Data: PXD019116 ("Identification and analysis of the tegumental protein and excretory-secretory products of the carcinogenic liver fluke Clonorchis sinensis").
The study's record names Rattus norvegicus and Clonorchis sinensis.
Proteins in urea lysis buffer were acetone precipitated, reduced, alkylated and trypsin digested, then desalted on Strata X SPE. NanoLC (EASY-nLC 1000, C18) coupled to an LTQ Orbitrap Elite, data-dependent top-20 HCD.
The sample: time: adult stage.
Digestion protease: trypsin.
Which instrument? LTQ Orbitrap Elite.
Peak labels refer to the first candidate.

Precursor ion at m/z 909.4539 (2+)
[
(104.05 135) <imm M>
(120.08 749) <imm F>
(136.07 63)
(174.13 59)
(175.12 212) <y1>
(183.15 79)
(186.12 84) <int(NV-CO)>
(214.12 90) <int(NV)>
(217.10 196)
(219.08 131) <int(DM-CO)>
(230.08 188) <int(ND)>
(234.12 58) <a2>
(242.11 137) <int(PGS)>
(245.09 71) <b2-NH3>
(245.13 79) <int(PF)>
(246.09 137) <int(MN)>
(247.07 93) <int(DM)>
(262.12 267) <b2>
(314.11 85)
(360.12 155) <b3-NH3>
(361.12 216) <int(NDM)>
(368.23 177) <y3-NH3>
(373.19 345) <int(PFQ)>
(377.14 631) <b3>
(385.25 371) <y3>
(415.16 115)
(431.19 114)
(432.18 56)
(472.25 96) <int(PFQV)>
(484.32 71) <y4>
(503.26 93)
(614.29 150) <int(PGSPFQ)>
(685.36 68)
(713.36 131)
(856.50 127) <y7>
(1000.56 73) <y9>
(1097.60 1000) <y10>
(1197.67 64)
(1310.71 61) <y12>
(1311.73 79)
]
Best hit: FNDMNVPGSPFQVPIR (confidence 99%)
Calculated mass: 1816.8930 Da; Error: +0.1 ppm; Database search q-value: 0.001; Protein: Filamin (CLF_101494, G7Y5W0); Position in protein: 1300-1315; Species: Clonorchis sinensis; Order not fixed by the main ion series: F1-N2, N5-V6, G8-S9, P10-Q12, P14-I15